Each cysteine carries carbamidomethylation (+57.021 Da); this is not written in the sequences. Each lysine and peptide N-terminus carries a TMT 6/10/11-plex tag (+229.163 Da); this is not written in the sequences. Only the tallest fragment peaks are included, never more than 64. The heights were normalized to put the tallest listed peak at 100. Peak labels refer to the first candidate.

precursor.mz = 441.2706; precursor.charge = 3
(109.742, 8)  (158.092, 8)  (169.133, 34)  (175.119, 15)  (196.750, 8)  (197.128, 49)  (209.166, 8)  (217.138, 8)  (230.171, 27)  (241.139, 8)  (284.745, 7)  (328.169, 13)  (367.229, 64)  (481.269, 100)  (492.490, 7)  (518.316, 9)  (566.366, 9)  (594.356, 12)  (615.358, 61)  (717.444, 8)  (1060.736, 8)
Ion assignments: [(175.119, "y1"), (518.316, "y4"), (615.358, "y5"), (367.229, "b1"), (481.269, "b2"), (241.139, "b2++"), (594.356, "b3"), (158.092, "y1-NH3"), (566.366, "a3"), (169.133, "PV-CO internal"), (197.128, "PV internal"), (328.169, "PVM internal"), (230.171, "whole tag")]
Putative peptide: HNLIPVMLR
ID confidence: secure
Modifications: only the fixed ones
Molecular formula: C57[13C]4H105N16[15N]O13S
Monoisotopic mass: 1320.7903 Da
Precursor mass error: -0.3 ppm
Share of listed intensity explained: 87%
Bonds covered: 6 of 8
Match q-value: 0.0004
Source protein: Atypical kinase COQ8A, mitochondrial (COQ8A, Q8NI60)
Protein's organism: Homo sapiens
Measured neutral mass: 1320.790 Da
Cleavage: one end was not made by the enzyme

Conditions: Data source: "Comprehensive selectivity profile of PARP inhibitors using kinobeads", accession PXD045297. Sample: Homo sapiens. Sample details: material: lysate mix of HEK293, K-562, HepG2 cells and placenta; method: kinobeads pull-down, TMT labelled. Protease for the digest: trypsin.